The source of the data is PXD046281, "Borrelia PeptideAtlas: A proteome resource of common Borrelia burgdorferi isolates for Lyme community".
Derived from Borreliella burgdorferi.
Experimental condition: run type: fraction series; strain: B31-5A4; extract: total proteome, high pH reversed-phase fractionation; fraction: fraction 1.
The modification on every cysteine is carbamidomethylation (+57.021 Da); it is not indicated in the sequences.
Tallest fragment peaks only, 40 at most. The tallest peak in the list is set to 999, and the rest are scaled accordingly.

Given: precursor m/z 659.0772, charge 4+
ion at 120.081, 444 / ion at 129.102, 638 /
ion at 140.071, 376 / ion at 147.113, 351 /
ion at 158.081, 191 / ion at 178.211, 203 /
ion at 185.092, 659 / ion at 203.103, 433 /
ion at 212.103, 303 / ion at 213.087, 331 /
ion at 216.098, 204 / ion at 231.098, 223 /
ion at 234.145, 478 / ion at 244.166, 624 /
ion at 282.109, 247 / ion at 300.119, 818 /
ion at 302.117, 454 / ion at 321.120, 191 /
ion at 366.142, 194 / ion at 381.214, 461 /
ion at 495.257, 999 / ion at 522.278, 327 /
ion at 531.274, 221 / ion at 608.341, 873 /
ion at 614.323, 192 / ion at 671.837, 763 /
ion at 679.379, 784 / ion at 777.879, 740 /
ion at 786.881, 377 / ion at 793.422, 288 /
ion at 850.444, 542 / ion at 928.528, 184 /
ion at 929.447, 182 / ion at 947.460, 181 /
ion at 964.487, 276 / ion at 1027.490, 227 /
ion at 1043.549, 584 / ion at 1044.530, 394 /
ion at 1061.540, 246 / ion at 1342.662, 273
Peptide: not identified
Neutral mass: 2632.280 Da